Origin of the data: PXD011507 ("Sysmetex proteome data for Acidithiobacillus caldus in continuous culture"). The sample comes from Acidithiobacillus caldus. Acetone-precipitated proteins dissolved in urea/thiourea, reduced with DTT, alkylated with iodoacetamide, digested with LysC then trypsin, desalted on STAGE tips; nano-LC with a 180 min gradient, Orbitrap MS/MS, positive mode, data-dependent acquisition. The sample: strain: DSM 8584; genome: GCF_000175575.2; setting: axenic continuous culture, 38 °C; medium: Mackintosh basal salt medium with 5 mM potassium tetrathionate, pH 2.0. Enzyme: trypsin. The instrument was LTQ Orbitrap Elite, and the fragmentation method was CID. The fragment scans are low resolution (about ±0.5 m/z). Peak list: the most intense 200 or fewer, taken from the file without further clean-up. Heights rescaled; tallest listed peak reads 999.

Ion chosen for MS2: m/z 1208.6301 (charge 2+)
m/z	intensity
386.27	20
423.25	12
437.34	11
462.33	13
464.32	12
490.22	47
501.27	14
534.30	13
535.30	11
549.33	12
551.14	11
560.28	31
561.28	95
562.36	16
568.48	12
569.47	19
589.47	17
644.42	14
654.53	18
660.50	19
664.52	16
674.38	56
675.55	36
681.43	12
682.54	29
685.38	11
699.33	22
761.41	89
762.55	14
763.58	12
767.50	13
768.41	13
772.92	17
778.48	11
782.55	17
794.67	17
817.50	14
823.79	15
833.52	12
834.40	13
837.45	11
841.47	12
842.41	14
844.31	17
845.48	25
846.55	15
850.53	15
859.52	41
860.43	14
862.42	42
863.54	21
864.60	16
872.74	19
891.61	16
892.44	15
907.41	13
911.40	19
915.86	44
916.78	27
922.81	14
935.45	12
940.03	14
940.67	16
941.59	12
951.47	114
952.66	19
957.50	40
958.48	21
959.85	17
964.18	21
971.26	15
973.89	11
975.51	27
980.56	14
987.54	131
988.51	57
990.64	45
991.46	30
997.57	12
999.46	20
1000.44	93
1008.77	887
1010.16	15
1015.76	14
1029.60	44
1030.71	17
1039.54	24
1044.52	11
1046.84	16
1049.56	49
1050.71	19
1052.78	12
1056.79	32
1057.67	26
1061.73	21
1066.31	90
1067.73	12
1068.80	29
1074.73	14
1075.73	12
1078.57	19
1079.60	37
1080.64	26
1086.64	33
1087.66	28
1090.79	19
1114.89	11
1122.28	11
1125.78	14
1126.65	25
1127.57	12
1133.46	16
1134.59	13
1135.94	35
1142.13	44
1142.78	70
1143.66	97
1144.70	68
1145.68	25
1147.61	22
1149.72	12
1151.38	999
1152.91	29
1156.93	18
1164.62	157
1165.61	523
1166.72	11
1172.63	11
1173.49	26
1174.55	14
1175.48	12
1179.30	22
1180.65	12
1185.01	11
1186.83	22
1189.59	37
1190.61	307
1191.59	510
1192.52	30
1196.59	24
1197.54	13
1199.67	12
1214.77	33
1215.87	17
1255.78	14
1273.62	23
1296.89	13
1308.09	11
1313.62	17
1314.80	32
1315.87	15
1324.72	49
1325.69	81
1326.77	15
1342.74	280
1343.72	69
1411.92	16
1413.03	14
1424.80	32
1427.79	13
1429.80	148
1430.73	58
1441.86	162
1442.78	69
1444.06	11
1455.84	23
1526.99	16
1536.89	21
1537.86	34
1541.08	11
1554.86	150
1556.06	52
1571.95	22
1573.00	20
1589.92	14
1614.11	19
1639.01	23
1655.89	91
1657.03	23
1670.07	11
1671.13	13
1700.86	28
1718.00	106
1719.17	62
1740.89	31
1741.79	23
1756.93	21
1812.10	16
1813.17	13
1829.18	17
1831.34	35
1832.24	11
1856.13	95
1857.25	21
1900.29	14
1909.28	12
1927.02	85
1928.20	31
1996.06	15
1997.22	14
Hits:
1. DGLDGQLYLVQARPETVASQQK, 99%
Error: +2.6 ppm
Intensity explained: 51%
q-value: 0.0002
Residues the ladder does not order: G2-L3, G5-L7, P14-E15, S19-K22
Ion assignments:
m/z 1151.38: y21^2
m/z 1008.77: y18^2
m/z 1342.74: y12
m/z 1441.86: y13
m/z 1554.86: y14
m/z 1429.80: b13
m/z 987.54: y9
m/z 1718.00: y15
m/z 1143.66: y10
m/z 561.28: y5
m/z 1856.13: b17
m/z 1655.89: b15
m/z 1066.31: y19^2
m/z 761.41: y7
m/z 1927.02: b18
m/z 1325.69: y12-17
m/z 1343.72: y12+i
m/z 1442.78: y13+i
m/z 1144.70: y10+i
m/z 1719.17: y15+i
m/z 1430.73: b13+i
m/z 988.51: y9+i
m/z 1324.72: y12-18
m/z 490.22: y4
m/z 862.42: b8
m/z 859.52: y15^2
m/z 957.50: b9-18
m/z 1537.86: y14-17
m/z 1214.77: y11
m/z 1424.80: y13-17
m/z 1928.20: b18+i
m/z 1700.86: y15-17
m/z 975.51: b9
m/z 845.48: b8-17
m/z 1126.65: y10-17
m/z 1196.59: y11-18
m/z 1657.03: b15+i
m/z 1273.62: b12
m/z 699.33: b7
m/z 1756.93: b16
m/z 1857.25: b17+i
m/z 1536.89: y14-18
m/z 863.54: b8+i
m/z 1215.87: y11+i
m/z 562.36: y5+i
m/z 1326.77: y12-17+i
m/z 846.55: b8-17+i
m/z 762.55: y7+i
m/z 1197.54: y11-18+i
m/z 1127.57: y10-17+i